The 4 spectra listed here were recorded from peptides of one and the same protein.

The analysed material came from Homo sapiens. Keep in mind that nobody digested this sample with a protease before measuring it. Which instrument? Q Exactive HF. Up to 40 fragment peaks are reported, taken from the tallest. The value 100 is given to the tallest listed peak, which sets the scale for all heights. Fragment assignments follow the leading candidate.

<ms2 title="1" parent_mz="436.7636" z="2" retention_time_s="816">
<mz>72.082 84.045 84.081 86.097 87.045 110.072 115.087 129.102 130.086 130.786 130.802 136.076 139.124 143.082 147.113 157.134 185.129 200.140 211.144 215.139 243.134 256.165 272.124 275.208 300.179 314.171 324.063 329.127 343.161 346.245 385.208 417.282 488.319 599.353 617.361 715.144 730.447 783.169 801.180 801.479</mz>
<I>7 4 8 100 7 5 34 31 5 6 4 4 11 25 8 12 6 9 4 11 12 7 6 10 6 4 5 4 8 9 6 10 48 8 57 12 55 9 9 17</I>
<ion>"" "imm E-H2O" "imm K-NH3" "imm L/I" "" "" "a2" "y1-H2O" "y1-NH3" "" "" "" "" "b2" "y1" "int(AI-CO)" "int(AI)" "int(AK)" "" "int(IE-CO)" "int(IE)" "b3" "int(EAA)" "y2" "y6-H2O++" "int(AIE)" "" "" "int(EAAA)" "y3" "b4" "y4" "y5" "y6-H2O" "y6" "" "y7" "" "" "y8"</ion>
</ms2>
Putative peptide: AAIEAAAKK (high)

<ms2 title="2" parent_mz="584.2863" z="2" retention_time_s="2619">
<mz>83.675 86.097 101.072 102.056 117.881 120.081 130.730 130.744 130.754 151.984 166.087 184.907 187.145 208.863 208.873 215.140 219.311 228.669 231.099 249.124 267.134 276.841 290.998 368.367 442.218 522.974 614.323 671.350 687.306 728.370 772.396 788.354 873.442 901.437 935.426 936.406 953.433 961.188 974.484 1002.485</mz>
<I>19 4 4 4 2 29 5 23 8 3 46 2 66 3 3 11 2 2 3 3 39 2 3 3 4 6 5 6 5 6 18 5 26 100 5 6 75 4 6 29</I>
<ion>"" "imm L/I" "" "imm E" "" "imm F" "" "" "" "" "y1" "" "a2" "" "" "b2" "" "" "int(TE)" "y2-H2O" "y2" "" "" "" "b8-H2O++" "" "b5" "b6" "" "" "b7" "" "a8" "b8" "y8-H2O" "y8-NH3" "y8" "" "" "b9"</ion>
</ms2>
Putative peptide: TLNREGTETF (high)

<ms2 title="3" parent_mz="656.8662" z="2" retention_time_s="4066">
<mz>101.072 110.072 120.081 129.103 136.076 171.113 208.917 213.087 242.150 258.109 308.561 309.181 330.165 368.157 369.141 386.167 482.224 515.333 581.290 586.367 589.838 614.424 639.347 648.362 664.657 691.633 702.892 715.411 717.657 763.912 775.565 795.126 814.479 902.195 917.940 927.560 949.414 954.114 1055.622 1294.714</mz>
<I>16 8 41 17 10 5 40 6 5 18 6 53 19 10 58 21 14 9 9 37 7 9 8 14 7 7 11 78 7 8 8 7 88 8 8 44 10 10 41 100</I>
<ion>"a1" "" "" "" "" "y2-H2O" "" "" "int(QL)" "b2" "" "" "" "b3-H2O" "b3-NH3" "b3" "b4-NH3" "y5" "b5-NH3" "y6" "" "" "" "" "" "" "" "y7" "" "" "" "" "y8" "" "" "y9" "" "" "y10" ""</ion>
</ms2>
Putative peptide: QEQLVEAGRLVA (high)

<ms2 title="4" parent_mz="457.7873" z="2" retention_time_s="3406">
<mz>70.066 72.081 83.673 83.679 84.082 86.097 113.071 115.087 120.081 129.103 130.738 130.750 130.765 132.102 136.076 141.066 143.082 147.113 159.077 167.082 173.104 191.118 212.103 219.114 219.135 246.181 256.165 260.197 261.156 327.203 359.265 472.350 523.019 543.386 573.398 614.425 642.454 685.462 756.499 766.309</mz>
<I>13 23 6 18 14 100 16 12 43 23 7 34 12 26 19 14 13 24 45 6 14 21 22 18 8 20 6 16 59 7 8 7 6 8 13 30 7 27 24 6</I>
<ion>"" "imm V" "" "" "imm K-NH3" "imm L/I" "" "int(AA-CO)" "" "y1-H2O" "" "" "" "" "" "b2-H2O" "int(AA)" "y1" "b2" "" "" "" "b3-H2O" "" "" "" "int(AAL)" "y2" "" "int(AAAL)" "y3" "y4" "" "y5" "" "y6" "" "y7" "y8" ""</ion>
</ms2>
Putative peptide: ASAAAALVLK (high)

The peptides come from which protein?
Talin-1 (TLN1, Q9Y490).